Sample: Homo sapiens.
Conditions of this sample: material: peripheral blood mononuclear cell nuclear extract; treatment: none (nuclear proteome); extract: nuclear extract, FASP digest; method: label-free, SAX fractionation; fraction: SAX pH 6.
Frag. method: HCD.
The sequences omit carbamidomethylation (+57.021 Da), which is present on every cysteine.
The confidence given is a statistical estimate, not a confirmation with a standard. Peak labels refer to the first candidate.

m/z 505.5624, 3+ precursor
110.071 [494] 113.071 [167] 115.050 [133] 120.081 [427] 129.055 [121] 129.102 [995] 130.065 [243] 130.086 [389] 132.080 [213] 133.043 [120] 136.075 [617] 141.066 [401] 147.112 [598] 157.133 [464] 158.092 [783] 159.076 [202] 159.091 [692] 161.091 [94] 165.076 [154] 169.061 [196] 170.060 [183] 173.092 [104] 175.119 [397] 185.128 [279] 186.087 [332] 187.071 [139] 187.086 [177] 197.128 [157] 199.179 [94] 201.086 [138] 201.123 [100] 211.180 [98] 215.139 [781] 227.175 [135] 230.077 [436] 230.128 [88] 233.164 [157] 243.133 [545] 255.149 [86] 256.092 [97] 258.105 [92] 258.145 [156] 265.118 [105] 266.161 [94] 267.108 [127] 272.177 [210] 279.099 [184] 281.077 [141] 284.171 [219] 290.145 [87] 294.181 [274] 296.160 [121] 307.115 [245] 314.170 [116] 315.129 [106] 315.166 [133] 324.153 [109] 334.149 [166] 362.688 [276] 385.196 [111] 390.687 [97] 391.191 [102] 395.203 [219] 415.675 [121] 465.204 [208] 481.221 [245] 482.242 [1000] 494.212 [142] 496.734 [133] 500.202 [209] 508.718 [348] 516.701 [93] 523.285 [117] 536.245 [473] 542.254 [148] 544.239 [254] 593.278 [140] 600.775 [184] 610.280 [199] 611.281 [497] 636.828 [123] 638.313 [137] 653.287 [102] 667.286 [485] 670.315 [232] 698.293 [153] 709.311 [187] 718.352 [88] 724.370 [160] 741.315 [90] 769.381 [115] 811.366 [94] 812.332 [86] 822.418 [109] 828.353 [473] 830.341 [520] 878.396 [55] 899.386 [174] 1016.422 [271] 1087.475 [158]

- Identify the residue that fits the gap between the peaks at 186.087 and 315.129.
  The observed gap, 129.042, agrees with the residue mass of glutamate (E), 129.043.

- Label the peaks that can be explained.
  147.112  y1
284.171  y2
542.254  y4
670.315  y5
830.341  y6
415.675  y6(2+)
1016.422  y7
508.718  y7(2+)
544.239  y8(2+)
600.775  y9(2+)
186.087  b2
315.129  b3
129.102  y1-H2O
130.086  y1-NH3
266.161  y2-H2O
395.203  y3-H2O
653.287  y5-NH3
812.332  y6-H2O
500.202  y7-NH3(2+)
169.061  b2-NH3
158.092  a2
296.160  internal AEL-H2O
314.170  internal AEL
110.071  immonium H
133.043  immonium C(cam)
159.091  immonium W

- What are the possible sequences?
  NAELAWCQEEHK
Assignment confidence: very high, 99%

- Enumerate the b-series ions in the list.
  b2 and b3.